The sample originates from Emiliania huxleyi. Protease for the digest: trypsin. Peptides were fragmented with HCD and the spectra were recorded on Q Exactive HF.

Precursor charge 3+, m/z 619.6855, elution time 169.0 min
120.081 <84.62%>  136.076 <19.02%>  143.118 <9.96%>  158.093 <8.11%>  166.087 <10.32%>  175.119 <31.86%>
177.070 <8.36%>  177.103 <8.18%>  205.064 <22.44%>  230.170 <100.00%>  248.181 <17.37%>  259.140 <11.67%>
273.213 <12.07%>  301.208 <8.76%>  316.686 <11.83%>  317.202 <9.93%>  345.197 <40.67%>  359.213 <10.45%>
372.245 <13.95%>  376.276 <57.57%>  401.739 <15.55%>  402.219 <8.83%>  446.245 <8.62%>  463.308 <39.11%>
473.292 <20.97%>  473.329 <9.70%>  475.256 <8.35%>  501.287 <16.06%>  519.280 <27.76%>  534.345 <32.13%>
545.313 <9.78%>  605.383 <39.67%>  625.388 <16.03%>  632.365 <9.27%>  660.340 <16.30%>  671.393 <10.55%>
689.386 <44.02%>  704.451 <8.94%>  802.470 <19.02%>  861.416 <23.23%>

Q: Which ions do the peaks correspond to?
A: 376.276 -> y1; 463.308 -> y2; 534.345 -> y3; 605.383 -> y4; 704.451 -> y5; 301.208 -> b1; 372.245 -> b2; 519.280 -> b3; 632.365 -> b4; 689.386 -> b5; 802.470 -> b6; 625.388 -> b5-CH4SO; 273.213 -> a1; 177.070 -> M[Oxidation]G-CO internal; 205.064 -> M[Oxidation]G internal; 120.081 -> imm F; 230.170 -> intact tag

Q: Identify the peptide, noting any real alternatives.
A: [TMT6plex]-AAM[Oxidation]LGIM[Oxidation]GFVAASK[TMT6plex] (99%)

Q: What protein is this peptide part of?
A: Light harvesting protein (Lhcf23, R1EY91), residues 210 to 223.

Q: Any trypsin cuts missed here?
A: None present.

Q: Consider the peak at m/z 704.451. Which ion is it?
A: Assignment for m/z 704.451: y5, i.e. the last 5 residues (VAASK), charge 1+.